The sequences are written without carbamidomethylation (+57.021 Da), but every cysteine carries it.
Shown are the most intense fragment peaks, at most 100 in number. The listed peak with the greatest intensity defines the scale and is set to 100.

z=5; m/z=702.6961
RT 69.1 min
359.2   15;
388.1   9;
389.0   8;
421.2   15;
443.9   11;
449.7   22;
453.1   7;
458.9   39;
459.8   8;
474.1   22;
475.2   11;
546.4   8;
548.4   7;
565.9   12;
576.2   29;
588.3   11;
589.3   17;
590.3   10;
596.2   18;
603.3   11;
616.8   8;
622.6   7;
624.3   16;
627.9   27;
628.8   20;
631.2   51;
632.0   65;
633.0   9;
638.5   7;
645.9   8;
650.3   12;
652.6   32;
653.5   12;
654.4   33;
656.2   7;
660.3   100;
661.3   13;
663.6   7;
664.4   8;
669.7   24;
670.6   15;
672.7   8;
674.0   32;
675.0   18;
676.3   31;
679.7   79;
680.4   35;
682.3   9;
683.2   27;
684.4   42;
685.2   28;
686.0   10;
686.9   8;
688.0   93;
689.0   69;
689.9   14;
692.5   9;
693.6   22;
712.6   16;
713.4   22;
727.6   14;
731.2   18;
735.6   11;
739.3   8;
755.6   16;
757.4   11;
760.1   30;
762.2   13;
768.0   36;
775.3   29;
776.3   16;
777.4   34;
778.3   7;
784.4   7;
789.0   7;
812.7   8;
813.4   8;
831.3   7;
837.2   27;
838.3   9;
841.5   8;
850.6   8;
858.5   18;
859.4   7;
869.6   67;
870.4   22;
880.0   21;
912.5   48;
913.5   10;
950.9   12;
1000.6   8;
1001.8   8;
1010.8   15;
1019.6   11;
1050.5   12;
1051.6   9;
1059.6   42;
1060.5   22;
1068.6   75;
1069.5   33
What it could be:
#1 MLPHAPGVQMQAIPEDAVHEDS(ph)GDEDGEDPDK (confident)
Theoretical neutral mass: 3508.4436 Da; Mass error: +0.1 ppm; Bond coverage: 8 of 31; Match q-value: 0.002; Protein match: Histone deacetylase 2 (Hdac2, P70288); Location: 373-404; Organism: Mus musculus; Precursor neutral mass: 3508.444 Da; Order not fixed by the main ion series: M1-I13, P14-D16, A17-D24, P30-K32
Assignments:
359.2: y3
474.1: y4
603.3: y5
660.3: y6
661.3: y6 13C
683.2: precursor-H3PO4^5
688.0: b13++
775.3: y7
776.3: y7 13C
858.5: b16++
869.6: b24+++
912.5: b25+++
1068.6: y19++

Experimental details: Sample from Mus musculus. Experimental condition: material: hippocampus; time: 9 months of age; extract: TiO2-enriched phosphopeptides. Peptides were produced with trypsin as the protease. Tandem mass spectra were obtained on LTQ Orbitrap Elite by means of CID fragmentation. MS2 resolution: low (0.5 m/z tolerance).